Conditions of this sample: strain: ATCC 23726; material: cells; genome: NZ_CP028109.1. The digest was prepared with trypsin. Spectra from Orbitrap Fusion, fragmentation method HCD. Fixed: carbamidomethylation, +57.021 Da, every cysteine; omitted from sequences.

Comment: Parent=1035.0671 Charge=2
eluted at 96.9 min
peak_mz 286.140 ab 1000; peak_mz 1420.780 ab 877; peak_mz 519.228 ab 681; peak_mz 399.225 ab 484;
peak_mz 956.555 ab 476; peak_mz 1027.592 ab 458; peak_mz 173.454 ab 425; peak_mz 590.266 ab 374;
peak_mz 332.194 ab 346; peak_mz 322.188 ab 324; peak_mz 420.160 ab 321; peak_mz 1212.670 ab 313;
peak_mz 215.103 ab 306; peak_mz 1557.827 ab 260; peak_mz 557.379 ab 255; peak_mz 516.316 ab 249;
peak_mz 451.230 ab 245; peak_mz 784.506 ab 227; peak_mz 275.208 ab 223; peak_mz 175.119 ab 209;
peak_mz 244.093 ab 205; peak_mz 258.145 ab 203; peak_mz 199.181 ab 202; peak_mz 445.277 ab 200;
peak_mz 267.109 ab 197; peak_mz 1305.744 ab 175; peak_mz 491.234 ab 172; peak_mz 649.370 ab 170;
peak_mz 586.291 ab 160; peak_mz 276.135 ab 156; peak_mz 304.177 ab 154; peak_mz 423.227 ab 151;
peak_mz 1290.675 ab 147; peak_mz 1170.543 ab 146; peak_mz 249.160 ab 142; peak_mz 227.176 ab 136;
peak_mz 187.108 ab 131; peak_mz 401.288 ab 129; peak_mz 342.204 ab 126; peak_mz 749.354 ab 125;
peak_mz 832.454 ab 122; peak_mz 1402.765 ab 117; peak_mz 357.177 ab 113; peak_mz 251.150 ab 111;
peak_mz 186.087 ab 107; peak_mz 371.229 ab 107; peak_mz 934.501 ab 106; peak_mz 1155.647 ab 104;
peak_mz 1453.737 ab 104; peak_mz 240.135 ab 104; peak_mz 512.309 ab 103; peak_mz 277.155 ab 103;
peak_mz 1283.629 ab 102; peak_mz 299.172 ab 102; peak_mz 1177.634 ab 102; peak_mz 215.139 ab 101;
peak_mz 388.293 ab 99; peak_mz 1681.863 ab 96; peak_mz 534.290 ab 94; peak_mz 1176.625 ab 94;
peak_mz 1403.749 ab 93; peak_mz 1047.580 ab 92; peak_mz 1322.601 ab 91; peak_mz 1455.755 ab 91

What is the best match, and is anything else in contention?
- DVALIHN[Deamidated]GIIENYVEIKK [0.99]

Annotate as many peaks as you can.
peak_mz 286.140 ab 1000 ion b3; peak_mz 1420.780 ab 877 ion y12; peak_mz 519.228 ab 681 ion ?; peak_mz 399.225 ab 484 ion b4;
peak_mz 956.555 ab 476 ion ?; peak_mz 1027.592 ab 458 ion ?; peak_mz 173.454 ab 425 ion ?; peak_mz 590.266 ab 374 ion ?;
peak_mz 332.194 ab 346 ion ?; peak_mz 322.188 ab 324 ion ?; peak_mz 420.160 ab 321 ion ?; peak_mz 1212.670 ab 313 ion ?;
peak_mz 215.103 ab 306 ion b2; peak_mz 1557.827 ab 260 ion y13; peak_mz 557.379 ab 255 ion ?; peak_mz 516.316 ab 249 ion ?;
peak_mz 451.230 ab 245 ion ?; peak_mz 784.506 ab 227 ion ?; peak_mz 275.208 ab 223 ion y2; peak_mz 175.119 ab 209 ion ?;
peak_mz 244.093 ab 205 ion ?; peak_mz 258.145 ab 203 ion a3; peak_mz 199.181 ab 202 ion ?; peak_mz 445.277 ab 200 ion ?;
peak_mz 267.109 ab 197 ion ?; peak_mz 1305.744 ab 175 ion y11; peak_mz 491.234 ab 172 ion ?; peak_mz 649.370 ab 170 ion b6;
peak_mz 586.291 ab 160 ion ?; peak_mz 276.135 ab 156 ion ?; peak_mz 304.177 ab 154 ion ?; peak_mz 423.227 ab 151 ion ?;
peak_mz 1290.675 ab 147 ion b12; peak_mz 1170.543 ab 146 ion ?; peak_mz 249.160 ab 142 ion ?; peak_mz 227.176 ab 136 ion ?;
peak_mz 187.108 ab 131 ion a2; peak_mz 401.288 ab 129 ion ?; peak_mz 342.204 ab 126 ion internal VEI; peak_mz 749.354 ab 125 ion ?;
peak_mz 832.454 ab 122 ion ?; peak_mz 1402.765 ab 117 ion y12-18; peak_mz 357.177 ab 113 ion internal IEN; peak_mz 251.150 ab 111 ion ?;
peak_mz 186.087 ab 107 ion ?; peak_mz 371.229 ab 107 ion a4; peak_mz 934.501 ab 106 ion b9; peak_mz 1155.647 ab 104 ion ?;
peak_mz 1453.737 ab 104 ion b13; peak_mz 240.135 ab 104 ion ?; peak_mz 512.309 ab 103 ion b5; peak_mz 277.155 ab 103 ion ?;
peak_mz 1283.629 ab 102 ion ?; peak_mz 299.172 ab 102 ion ?; peak_mz 1177.634 ab 102 ion b11 isotope; peak_mz 215.139 ab 101 ion ?;
peak_mz 388.293 ab 99 ion y3; peak_mz 1681.863 ab 96 ion ?; peak_mz 534.290 ab 94 ion ?; peak_mz 1176.625 ab 94 ion b11;
peak_mz 1403.749 ab 93 ion y12-17; peak_mz 1047.580 ab 92 ion b10; peak_mz 1322.601 ab 91 ion ?; peak_mz 1455.755 ab 91 ion ?

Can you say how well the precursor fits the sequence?
Error in ppm: -0.4 (calculated m/z 1035.0675).

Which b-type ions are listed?
b2, b3, b4, b5, b6, b9, b10, b11, b12 and b13.